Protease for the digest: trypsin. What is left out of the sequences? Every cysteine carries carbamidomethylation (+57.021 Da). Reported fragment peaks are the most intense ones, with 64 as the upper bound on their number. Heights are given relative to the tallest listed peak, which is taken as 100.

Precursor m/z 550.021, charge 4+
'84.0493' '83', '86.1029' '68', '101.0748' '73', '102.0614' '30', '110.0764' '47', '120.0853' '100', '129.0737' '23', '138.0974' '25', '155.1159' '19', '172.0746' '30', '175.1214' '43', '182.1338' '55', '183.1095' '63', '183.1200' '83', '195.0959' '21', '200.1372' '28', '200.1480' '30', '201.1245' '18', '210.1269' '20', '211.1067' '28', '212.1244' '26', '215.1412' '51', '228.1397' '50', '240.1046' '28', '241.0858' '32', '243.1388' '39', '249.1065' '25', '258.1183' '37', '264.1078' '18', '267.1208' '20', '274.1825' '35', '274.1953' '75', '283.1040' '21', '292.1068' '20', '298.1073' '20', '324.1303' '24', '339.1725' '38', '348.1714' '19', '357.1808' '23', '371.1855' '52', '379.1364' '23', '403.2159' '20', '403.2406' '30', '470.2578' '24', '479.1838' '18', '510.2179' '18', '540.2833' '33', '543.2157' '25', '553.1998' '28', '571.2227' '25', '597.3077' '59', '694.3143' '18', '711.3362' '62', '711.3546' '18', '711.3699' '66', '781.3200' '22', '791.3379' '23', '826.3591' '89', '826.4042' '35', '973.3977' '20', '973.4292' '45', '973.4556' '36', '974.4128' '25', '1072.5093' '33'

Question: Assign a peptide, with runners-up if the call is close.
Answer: IEQVNGQEVQVFDNGHEVR (confidence 99%)

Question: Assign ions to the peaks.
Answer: 175.1214 (y1), 215.1412 (a2), 243.1388 (b2), 274.1825 (y2), 324.1303 (int GHE), 357.1808 (int EQV), 371.1855 (b3), 403.2406 (y3), 470.2578 (b4), 540.2833 (y4), 597.3077 (y5), 694.3143 (y6-17), 711.3546 (y6), 826.3591 (y7), 973.4556 (y8), 1072.5093 (y9)